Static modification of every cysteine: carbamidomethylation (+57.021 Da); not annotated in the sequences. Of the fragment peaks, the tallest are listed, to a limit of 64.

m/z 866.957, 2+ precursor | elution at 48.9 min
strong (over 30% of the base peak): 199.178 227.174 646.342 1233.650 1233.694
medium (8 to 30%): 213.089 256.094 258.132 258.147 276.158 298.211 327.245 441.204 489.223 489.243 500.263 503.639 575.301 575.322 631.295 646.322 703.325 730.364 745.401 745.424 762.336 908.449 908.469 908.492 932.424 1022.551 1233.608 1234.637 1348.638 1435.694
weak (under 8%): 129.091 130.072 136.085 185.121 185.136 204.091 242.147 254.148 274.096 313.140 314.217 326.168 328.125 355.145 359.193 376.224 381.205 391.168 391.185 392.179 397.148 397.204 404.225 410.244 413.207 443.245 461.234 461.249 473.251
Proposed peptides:
1. ILASDPDLYVAAIDEK (prob. 99%)
Mods: none; Matched intensity: 53%; Precursor neutral mass: 1731.899 Da; Order taken from the database: P6-L8, A12-I13, E15-K16
Ion assignments: [(276.158, "y2"), (391.185, "y3"), (575.301, "y5"), (646.342, "y6"), (745.401, "y7"), (908.469, "y8"), (1233.650, "y11"), (1348.638, "y12"), (1435.694, "y13"), (227.174, "b2"), (298.211, "b3"), (500.263, "b5"), (258.147, "y2-H2O"), (199.178, "a2"), (213.089, "internal DP"), (242.147, "internal VAA"), (326.168, "internal PDL"), (376.224, "internal LYV"), (392.179, "internal DLY"), (441.204, "internal DPDL"), (1234.637, "y11 M+1")]

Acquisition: The sample was obtained from Vitis vinifera. The sample: material: leaf apoplastic fluid; extract: apoplastic proteins, methanol/ammonium acetate precipitated, in-gel trypsin digest. Protease: trypsin. Spectra were acquired on TripleTOF 6600.